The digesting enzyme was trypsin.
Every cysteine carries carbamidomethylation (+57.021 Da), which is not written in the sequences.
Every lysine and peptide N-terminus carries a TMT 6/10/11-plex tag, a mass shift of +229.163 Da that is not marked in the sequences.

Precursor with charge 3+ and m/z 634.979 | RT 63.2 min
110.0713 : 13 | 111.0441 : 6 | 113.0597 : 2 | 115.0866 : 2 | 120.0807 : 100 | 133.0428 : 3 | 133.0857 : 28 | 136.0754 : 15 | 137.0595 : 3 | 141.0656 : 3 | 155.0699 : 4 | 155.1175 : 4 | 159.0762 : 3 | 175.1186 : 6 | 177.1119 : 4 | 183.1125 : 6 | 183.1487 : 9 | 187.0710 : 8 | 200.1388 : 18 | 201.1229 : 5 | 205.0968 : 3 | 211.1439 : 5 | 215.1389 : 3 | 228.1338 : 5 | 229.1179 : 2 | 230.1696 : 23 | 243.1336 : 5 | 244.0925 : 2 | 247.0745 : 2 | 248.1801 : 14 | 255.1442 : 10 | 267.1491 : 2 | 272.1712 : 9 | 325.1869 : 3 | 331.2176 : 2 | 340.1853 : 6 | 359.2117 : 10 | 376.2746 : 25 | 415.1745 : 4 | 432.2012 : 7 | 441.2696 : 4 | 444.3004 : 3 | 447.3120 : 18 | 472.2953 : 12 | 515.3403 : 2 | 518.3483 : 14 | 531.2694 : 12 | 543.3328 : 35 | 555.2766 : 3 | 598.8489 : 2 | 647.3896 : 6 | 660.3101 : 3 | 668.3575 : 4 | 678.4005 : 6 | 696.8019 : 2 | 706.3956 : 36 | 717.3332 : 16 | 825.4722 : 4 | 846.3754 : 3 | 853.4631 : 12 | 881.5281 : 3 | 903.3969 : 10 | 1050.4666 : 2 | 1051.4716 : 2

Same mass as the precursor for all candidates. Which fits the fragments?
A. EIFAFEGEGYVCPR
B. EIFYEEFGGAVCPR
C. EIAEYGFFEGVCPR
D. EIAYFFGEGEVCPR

D, i.e. EIAYFFGEGEVCPR. Ion types: b and y; matched: 6 for A, 6 for B, 8 for C and 14 for D.

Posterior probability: 99%
Assigned peaks:
- 120.0807: immonium F
- 706.3956: b4
- 543.3328: b3
- 230.1696: intact tag
- 717.3332: y6
- 136.0754: immonium Y
- 853.4631: b5
- 472.2953: b2
- 531.2694: y4
- 255.1442: y2-NH3
- 903.3969: y8
- 359.2117: b1
- 272.1712: y2
- 187.0710: GE internal
- 432.2012: y3
- 678.4005: a4
- 175.1186: y1
- 201.1229: EV-CO internal
- 825.4722: a5
- 415.1745: y3-NH3
- 846.3754: y7
- 205.0968: FG internal
- 159.0762: GE-CO internal
- 444.3004: a2
- 660.3101: y5
- 133.0428: immonium C(cam)
- 515.3403: a3
- 244.0925: GEG internal
- 229.1179: EV internal
- 331.2176: a1
- 1051.4716: y9 iso1
- 1050.4666: y9